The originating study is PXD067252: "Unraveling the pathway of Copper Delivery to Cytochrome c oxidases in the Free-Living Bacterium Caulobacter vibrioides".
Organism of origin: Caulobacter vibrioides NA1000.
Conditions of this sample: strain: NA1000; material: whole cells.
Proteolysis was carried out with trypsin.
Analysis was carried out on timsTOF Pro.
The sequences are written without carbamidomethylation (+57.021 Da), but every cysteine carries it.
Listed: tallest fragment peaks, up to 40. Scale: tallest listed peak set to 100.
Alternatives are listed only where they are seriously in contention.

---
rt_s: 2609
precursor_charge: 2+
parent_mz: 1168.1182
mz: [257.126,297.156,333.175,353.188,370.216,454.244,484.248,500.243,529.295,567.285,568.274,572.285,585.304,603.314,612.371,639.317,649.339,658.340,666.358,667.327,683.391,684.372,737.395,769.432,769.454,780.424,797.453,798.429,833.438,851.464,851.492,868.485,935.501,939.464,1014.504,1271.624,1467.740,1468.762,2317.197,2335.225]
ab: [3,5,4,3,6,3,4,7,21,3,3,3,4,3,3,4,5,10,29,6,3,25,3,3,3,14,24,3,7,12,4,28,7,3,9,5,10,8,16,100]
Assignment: AANLNTVLAPVAWEQVEPVEGK (firm)
PTMs: none
Calculated mass: 2334.2220 Da
Explained intensity: 78%
Bonds covered: 12 of 21
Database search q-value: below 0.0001
Assignments: 2335.225 precursor | 666.358 b(7)-H2O | 868.485 b(9) | 684.372 b(7) | 797.453 b(8) | 529.295 y(5) | 780.424 b(8)-NH3 | 851.464 b(9)-NH3 | 1467.740 y(13) | 658.340 y(6) | 1014.504 y(9) | 370.216 b(4) | 1271.624 y(11) | 333.175 y(3) | 585.304 b(6) | 484.248 b(5) | 568.274 b(6)-NH3 | 567.285 b(6)-H2O | 454.244 internal-PVAW | 353.188 b(4)-NH3 | 769.454 a(8) | 257.126 b(3)